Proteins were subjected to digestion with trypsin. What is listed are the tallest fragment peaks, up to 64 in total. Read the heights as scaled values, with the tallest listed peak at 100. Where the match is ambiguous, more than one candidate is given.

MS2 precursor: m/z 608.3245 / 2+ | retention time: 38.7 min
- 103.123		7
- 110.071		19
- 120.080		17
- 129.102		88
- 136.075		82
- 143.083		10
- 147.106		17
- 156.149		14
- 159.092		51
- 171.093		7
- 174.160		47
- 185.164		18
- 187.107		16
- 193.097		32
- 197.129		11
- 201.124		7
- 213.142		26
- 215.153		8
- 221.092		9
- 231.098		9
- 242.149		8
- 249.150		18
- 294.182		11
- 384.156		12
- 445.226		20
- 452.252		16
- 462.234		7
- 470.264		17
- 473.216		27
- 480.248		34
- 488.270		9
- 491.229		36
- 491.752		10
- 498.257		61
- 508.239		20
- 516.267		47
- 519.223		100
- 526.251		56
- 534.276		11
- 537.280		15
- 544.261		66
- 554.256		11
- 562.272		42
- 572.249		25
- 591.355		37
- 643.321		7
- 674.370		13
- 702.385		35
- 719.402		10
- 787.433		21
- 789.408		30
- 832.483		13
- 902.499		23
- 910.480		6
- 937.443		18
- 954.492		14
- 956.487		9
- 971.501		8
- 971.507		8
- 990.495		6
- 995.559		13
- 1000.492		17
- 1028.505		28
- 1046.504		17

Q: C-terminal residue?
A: It is lysine (K).

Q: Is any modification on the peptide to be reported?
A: No reportable modification.

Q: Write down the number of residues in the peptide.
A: Its length is 10 residues.

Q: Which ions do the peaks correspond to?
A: 294.182 is y2, 591.355 is y5, 719.402 is y6, 995.559 is y8, 221.092 is b2, 384.156 is b3, 129.102 is y1-H2O, 702.385 is y6-NH3, 193.097 is a2, 120.080 is Imm-F, 136.075 is Imm-Y

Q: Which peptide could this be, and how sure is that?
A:
1) GYYIQPTVFK [near certain]

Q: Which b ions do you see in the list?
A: b2 and b3.

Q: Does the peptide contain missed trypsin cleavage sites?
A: The peptide contains none.

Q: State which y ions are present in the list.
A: y2, y5, y6 and y8.

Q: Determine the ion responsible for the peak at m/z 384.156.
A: At m/z 384.156: b3, corresponding to the first 3 residues (GYY), charge 1+.